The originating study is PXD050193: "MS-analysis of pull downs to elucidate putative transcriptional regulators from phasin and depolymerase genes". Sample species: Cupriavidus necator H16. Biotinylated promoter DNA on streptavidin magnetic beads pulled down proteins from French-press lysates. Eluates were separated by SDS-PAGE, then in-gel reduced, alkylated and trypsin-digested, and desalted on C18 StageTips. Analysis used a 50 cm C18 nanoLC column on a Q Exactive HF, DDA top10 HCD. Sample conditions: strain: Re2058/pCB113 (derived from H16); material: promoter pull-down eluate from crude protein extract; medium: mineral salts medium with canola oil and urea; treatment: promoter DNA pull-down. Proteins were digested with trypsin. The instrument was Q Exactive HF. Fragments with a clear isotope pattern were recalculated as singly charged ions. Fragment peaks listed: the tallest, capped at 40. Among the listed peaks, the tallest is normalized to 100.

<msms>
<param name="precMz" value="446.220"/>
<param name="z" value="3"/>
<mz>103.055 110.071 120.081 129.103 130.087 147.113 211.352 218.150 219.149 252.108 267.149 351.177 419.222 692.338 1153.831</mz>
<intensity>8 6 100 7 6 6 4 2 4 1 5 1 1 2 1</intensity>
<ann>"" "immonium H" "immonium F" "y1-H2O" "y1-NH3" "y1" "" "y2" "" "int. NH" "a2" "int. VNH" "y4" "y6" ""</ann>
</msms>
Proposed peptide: FFVNHC(+57.02)INSAK
P(correct): 0.90
Modified residues: carbamidomethylation on C6; Formula: C60H89N17O16S; Calculated mass: 1335.6394 Da; Explained intensity: 89%; Bond coverage: 4 of 10; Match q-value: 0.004; From protein: Membrane protein involved in colicin uptake (H16_A1430, Q0KBQ6); Location: 99-109; Species: Cupriavidus necator; Stretches of unproven order: F1-H5, C6-I7, N8-S9